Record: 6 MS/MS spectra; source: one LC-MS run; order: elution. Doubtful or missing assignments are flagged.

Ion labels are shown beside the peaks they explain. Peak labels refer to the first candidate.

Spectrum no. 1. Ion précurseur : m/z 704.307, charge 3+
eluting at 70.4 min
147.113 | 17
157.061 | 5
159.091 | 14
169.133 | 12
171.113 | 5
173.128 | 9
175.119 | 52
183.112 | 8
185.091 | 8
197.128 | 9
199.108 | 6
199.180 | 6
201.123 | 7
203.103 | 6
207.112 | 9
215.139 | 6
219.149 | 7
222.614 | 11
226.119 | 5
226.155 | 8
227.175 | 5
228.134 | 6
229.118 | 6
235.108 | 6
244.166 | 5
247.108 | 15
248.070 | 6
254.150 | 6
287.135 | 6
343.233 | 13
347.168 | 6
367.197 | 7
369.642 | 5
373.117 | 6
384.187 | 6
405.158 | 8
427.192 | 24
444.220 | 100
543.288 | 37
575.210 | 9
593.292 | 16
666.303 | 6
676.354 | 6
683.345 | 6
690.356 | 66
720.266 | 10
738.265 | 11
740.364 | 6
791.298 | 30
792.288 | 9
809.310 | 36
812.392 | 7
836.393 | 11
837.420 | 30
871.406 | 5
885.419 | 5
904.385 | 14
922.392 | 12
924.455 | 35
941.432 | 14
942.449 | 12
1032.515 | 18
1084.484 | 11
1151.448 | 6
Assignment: none found

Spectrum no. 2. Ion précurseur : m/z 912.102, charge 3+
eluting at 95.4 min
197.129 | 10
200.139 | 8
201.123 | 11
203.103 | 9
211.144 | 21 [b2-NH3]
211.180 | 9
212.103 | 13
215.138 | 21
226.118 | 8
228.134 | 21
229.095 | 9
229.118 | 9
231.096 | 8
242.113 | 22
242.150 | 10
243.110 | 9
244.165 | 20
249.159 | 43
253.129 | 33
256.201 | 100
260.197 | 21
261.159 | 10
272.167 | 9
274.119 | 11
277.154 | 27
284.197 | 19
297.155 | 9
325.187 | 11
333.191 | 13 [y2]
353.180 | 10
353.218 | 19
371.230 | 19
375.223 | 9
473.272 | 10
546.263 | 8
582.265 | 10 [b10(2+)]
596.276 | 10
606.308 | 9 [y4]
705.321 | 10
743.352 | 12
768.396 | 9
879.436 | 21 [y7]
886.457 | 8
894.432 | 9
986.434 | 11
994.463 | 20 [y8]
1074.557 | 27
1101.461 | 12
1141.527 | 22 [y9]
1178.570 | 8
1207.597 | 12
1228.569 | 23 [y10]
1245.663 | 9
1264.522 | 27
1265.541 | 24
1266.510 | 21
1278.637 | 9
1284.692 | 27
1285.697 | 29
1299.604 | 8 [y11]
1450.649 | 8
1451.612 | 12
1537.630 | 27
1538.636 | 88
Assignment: KVAWSPC(+57.02)GNYLASASFDATTC(+57.02)IWK via the M+1 peak
Confidence: 90%

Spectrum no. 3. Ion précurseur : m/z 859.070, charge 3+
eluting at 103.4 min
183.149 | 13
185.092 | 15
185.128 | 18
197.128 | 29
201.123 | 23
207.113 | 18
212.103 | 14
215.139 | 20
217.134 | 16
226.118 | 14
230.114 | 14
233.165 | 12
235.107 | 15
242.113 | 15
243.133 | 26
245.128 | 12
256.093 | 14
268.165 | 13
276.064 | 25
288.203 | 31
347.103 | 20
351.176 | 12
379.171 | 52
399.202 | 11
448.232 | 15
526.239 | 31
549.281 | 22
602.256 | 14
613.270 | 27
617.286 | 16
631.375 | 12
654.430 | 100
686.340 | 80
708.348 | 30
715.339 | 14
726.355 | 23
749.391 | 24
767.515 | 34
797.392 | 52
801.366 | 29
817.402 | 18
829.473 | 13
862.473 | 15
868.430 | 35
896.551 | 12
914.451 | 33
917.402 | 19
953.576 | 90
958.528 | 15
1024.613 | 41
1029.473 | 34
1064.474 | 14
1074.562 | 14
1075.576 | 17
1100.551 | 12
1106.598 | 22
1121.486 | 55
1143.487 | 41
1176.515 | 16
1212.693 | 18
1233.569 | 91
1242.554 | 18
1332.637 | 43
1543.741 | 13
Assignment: unknown

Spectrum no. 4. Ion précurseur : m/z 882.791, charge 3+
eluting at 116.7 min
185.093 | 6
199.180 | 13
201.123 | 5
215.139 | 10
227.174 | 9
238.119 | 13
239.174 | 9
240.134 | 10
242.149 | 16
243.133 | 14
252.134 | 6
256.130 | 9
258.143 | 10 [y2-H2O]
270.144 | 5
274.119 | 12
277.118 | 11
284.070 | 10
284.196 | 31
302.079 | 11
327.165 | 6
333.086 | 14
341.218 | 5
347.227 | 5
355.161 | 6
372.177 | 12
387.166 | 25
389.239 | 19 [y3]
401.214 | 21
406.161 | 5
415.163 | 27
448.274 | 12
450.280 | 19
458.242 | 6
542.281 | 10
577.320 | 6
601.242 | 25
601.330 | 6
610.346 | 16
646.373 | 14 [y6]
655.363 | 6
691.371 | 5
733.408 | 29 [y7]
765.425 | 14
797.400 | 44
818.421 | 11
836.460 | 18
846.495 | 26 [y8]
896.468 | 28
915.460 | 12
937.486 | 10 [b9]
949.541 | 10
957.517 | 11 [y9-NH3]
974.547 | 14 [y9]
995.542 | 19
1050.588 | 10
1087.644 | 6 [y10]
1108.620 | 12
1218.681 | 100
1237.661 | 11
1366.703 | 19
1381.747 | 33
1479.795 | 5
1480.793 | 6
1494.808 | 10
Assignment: FGFSNITGIDYSPSAIQLSGSIIEK via the M+2 peak
Confidence: 90%

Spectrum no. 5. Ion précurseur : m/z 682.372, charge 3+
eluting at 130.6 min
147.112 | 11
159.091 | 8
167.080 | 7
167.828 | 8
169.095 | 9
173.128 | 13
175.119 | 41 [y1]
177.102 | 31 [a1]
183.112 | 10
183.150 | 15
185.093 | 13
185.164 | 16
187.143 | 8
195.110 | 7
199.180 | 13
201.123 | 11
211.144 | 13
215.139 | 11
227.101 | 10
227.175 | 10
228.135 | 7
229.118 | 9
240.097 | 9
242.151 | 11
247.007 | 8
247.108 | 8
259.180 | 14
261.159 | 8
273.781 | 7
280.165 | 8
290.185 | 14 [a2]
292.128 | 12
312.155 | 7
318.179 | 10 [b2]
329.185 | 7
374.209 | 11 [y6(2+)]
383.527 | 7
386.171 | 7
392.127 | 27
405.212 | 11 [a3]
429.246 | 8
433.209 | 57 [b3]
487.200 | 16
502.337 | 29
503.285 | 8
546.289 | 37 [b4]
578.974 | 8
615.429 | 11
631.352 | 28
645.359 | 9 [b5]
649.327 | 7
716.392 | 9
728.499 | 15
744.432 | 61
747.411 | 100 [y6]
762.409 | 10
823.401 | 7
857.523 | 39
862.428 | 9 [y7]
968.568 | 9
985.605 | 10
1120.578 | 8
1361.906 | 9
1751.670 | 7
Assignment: (+57.02)-FLDLVPSLQLDPAQIYR
Confidence: 40%

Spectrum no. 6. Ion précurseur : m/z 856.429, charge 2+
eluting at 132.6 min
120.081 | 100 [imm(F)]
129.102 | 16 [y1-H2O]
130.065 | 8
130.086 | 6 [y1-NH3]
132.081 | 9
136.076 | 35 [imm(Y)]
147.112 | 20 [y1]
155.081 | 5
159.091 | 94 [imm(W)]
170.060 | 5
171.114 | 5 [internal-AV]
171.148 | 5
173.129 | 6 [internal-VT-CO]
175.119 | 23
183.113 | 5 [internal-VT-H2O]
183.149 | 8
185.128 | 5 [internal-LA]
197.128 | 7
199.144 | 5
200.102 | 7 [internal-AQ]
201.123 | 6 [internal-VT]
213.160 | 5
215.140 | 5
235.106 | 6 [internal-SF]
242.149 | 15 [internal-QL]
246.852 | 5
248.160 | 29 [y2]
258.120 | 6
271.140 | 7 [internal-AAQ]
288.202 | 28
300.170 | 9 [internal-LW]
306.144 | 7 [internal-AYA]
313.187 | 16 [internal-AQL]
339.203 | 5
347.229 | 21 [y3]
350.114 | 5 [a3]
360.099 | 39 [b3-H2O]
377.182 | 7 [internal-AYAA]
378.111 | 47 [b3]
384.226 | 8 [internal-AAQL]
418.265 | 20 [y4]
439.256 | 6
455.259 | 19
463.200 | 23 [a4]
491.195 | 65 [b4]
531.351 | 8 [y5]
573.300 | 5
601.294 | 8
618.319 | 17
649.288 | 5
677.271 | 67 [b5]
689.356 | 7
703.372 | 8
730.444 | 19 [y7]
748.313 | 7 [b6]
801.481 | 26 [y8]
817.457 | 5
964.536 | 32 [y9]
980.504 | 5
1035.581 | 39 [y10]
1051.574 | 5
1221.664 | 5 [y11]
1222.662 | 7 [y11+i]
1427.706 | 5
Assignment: C(+39.99)SFLWAYAAQLAVTK
Confidence: 70%

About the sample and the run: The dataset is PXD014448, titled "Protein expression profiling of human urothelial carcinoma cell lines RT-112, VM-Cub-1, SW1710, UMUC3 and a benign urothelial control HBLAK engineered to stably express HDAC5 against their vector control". Species sampled: Homo sapiens. The study examines how stable lentiviral overexpression of HDAC5 changes the proteome of four urothelial carcinoma cell lines (RT112, VM-Cub-1, SW1710, UM-UC-3), each compared with its vector-only control. A benign immortalized urothelial cell line (HBLAK) with vector only was included as a non-cancerous reference. Conditions of this sample: strain: UM-UC-3; material: cultured cells; genotype: HDAC5 overexpression (lentiviral); health: urothelial carcinoma; medium: DMEM GlutaMAX with 10% fetal calf serum. Proteins were cut into peptides with trypsin. Spectra were recorded on Q Exactive using HCD fragmentation.